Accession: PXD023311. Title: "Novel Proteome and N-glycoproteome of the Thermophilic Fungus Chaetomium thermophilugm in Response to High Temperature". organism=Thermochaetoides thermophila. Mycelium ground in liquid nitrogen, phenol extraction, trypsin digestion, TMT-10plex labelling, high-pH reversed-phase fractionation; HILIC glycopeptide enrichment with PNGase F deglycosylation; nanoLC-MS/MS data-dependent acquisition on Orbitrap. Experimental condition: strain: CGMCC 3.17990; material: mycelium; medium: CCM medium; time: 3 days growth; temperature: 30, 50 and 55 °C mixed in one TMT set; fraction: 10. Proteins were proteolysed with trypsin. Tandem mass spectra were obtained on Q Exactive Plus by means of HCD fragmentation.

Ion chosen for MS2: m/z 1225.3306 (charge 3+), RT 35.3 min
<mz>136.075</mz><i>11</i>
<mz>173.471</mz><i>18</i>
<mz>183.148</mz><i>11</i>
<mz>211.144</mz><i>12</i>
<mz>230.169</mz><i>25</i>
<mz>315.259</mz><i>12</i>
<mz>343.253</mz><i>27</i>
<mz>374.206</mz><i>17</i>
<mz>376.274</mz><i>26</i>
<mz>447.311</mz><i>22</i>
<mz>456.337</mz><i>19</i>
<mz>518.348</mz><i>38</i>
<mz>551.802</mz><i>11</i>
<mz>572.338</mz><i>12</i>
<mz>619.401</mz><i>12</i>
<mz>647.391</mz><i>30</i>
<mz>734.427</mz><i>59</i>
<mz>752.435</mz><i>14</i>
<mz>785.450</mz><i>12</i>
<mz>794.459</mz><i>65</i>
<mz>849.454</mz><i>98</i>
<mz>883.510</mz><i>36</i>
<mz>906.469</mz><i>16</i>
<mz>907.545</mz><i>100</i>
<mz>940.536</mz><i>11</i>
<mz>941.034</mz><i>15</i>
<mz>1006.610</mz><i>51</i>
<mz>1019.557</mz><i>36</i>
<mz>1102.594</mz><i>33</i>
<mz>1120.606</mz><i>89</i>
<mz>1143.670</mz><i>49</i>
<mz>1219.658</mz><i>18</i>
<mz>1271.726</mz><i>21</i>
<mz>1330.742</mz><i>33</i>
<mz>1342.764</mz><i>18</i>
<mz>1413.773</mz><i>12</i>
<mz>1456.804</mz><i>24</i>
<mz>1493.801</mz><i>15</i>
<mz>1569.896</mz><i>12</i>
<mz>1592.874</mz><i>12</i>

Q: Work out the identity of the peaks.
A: 376.274 [y1 +K[+229.1629]], 447.311 [y2 +A], 518.348 [y3 +A], 647.391 [y4 +E], 794.459 [y5 +F], 907.545 [y6 +L], 1006.610 [y7 +V], 1143.670 [y8 +H], 572.338 [y8++], 1271.726 [y9 +Q], 1342.764 [y10 +A], 1456.804 [y11 +N], 1569.896 [y12 +L], 785.450 [y12++], 883.510 [y14++ +PV], 940.536 [y15++ +N], 343.253 [b1 +[+229.1629]-I], 456.337 [b2 +L], 619.401 [b3 +Y], 734.427 [b4 +D], 849.454 [b5 +N[+0.9840]], 906.469 [b6 +G], 1019.557 [b7 +L], 1120.606 [b8 +T], 1330.742 [b10 +PI], 1493.801 [b11 +Y], 1592.874 [b12 +V], 1102.594 [b8-H2O], 315.259 [a1], 1219.658 [precursor-NH3+++], 183.148 [PI-CO internal], 211.144 [PI internal], 374.206 [PIY internal], 136.075 [imm(Y)], 230.169 [whole tag], 941.034 [y15++ isotope]

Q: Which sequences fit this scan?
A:
1) [+229.1629]-ILYDN[+0.9840]GLTPIYVSDNPVLNAQHVLFEAAK[+229.1629] - 99%

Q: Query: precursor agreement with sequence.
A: Computed m/z 1225.3342, giving -3.0 ppm error.